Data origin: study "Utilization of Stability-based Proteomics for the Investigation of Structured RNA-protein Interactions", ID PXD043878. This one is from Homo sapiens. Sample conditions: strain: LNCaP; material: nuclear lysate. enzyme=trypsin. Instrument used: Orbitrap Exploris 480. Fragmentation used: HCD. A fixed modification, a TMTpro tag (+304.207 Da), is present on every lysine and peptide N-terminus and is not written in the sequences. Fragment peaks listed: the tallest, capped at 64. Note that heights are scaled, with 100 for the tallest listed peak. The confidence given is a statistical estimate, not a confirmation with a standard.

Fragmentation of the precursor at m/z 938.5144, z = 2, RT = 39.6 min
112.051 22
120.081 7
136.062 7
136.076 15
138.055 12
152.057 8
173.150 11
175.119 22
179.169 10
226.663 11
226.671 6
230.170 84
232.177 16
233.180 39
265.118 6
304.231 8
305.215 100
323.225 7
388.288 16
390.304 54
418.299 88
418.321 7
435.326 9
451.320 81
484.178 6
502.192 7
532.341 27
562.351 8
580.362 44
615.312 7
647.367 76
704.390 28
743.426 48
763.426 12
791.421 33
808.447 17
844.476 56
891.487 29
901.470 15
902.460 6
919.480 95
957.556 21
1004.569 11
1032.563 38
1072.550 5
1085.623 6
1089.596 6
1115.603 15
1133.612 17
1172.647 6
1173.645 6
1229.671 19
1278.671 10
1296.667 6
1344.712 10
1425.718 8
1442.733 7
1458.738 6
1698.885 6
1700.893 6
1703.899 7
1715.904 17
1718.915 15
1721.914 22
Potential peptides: {"LNDGSQITYEK": "99%"}
Modifications: only the fixed ones | Molecular formula: C70[13C]14H136N16[15N]4O27 | Theoretical neutral mass: 1875.0235 Da | Mass error: -4.9 ppm | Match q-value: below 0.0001 | Protein match: Apoptosis-inducing factor 1, mitochondrial (AIFM1, O95831) | Position in protein: 245-255 | Observed mass: 1875.014 Da
Interpreted peaks:
ion	m/z
y1	451.32
y2	580.36
y3	743.43
y4	844.48
y5	957.56
y6	1085.62
y7	1172.65
y8	1229.67
y10	1458.74
b1	418.30
b2	532.34
b3	647.37
b4	704.39
b5	791.42
b6	919.48
b7	1032.56
b8	1133.61
b9	1296.67
b10	1425.72
y2-H2O	562.35
b6-H2O	901.47
b6-NH3	902.46
b8-H2O	1115.60
b9-H2O	1278.67
a1	390.30
a5	763.43
a6	891.49
a7	1004.57
int. TY	265.12
Y immonium	136.08
whole tag	305.22
y7 13C	1173.65